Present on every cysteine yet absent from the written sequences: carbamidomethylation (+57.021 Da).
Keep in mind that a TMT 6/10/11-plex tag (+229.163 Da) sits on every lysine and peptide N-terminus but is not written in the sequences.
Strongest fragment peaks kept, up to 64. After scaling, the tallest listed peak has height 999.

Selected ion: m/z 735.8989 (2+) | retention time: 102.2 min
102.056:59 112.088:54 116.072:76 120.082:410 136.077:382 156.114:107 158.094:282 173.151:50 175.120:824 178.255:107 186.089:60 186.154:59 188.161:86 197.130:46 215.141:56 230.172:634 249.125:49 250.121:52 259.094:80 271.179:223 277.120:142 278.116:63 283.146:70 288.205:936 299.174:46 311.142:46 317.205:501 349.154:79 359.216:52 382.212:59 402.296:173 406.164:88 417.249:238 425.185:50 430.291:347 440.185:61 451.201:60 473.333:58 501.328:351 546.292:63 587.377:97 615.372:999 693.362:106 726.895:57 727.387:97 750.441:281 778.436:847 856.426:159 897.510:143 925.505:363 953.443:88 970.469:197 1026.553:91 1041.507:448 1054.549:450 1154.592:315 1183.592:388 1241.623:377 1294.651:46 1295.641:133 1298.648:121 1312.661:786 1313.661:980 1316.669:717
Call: SIANYFEELR
Assignment confidence: firm, 99%
Formula: C64[13C]4H104N15[15N]O20 | Precursor error: +7.8 ppm | Bonds covered: 9 of 9 | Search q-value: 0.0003 | Source protein: Acetyl-CoA carboxylase, biotin carboxyl carrier protein (Dhaf_3508, B8FQ65) | Protein positions: 265-274 | Protein's organism: Desulfitobacterium hafniense | Precursor neutral mass: 1469.783 Da | Cleavage: one end was not made by the enzyme | Residues the ladder does not order: none
Peak annotations: 175.120 = y(1); 288.205 = y(2); 417.249 = y(3); 546.292 = y(4); 693.362 = y(5); 856.426 = y(6); 970.469 = y(7); 1041.507 = y(8); 1154.592 = y(9); 317.205 = b(1); 430.291 = b(2); 501.328 = b(3); 615.372 = b(4); 778.436 = b(5); 925.505 = b(6); 1054.549 = b(7); 1183.592 = b(8); 158.094 = y(1)-NH3; 271.179 = y(2)-NH3; 953.443 = y(7)-NH3; 402.296 = a(2); 473.333 = a(3); 587.377 = a(4); 750.441 = a(5); 897.510 = a(6); 1026.553 = a(7); 726.895 = prec-H2O++; 727.387 = prec-NH3++; 186.089 = internal AN; 249.125 = internal FE-CO; 250.121 = internal NY-CO; 259.094 = internal EE; 277.120 = internal FE; 278.116 = internal NY; 283.146 = internal YF-CO; 299.174 = internal IAN; 311.142 = internal YF; 349.154 = internal ANY; 406.164 = internal FEE; 425.185 = internal NYF; 440.185 = internal YFE; 102.056 = imm. E; 112.088 = imm. R-NH3; 120.082 = imm. F; 136.077 = imm. Y; 230.172 = intact tag

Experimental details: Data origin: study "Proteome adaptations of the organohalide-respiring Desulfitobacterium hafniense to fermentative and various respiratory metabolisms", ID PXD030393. The biological material was derived from Desulfitobacterium hafniense DCB-2. Digested with trypsin. Acquired on Orbitrap Fusion Lumos with HCD.